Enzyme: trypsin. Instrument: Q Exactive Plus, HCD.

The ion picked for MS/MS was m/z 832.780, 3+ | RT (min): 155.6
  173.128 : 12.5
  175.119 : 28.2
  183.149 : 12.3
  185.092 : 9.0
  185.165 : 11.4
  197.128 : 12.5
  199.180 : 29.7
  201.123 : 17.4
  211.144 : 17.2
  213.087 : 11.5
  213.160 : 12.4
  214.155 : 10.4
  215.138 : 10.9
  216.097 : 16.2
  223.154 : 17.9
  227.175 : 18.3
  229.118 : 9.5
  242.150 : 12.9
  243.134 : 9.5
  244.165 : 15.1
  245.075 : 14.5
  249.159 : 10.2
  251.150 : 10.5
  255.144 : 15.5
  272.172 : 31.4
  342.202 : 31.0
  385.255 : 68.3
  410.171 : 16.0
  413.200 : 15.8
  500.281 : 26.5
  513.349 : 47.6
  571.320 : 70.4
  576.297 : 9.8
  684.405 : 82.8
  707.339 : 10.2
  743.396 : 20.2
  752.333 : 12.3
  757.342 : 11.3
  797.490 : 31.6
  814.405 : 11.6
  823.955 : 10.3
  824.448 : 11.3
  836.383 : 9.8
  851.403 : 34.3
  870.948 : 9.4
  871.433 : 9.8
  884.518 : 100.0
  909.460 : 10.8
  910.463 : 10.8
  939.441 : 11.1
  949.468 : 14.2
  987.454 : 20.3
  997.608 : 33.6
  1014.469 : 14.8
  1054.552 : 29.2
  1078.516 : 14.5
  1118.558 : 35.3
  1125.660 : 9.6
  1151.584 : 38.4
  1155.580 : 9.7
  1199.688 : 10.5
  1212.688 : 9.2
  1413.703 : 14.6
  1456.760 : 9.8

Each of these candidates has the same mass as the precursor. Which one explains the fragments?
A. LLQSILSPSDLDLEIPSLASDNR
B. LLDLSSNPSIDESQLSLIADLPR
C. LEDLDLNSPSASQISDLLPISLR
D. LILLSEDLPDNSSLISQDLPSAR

Chosen: B (LLDLSSNPSIDESQLSLIADLPR).

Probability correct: 99%
Assignments:
| m/z | ion |
|---|---|
| 884.518 | y8 |
| 684.405 | y6 |
| 571.320 | y5 |
| 385.255 | y3 |
| 997.608 | y9 |
| 797.490 | y7 |
| 272.172 | y2 |
| 342.202 | b3 |
| 199.180 | a2 |
| 175.119 | y1 |
| 500.281 | y4 |
| 743.396 | b7 |
| 227.175 | b2 |
| 201.123 | internal LS |
| 211.144 | internal LP |
| 216.097 | internal SQ |
| 413.200 | internal PSID |
| 255.144 | y2-NH3 |
| 245.075 | internal DE |
| 242.150 | internal QL |
| 173.128 | internal LS-CO |
| 183.149 | internal LP-CO |
| 910.463 | b9-H2O iso1 |
| 909.460 | b9-H2O |
| 214.155 | internal QL-CO |
| 1456.760 | y13 |
| 1155.580 | b11 |
| 1125.660 | y10 |
| 229.118 | internal LD |
| 1212.688 | y11 |
| 185.092 | internal PS |